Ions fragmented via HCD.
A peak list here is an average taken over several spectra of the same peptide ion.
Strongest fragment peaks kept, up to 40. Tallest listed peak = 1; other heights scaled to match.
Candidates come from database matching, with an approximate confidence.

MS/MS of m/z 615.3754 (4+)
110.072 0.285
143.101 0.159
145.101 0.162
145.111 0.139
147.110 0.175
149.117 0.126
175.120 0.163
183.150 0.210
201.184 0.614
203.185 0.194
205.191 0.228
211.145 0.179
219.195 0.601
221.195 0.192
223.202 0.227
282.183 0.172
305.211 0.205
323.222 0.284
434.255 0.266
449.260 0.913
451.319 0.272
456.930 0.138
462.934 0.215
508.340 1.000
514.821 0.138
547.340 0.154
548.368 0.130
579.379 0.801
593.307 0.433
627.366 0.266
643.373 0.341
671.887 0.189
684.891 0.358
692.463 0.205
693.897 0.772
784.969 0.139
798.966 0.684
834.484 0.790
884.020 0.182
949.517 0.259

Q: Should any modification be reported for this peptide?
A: Yes, the peptide is modified: an iTRAQ 8-plex tag on the N-terminus, an iTRAQ 8-plex tag on K2 and an iTRAQ 8-plex tag on K14.

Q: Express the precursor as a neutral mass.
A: With 1.00728 as the proton mass, (m/z − 1.00728) × 4 = 2457.472 Da.

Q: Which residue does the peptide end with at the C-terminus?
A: Lysine, i.e. K.

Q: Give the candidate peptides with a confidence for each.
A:
- [iTRAQ8plex]-YK[iTRAQ8plex]QEQTPLAVIAGK[iTRAQ8plex]	0.99

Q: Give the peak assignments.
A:
183.150 internal PL-CO
211.145 internal PL
282.183 internal PLA
305.211 whole tag
451.319 y1
508.340 y2
514.821 b3++
579.379 y3
643.373 b5++
684.891 b6-H2O++
692.463 y4
693.897 b6++
798.966 b8++
834.484 b9++
884.020 b10++

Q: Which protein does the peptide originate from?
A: Aconitate hydratase A (acnA, P25516), residues 757 to 770.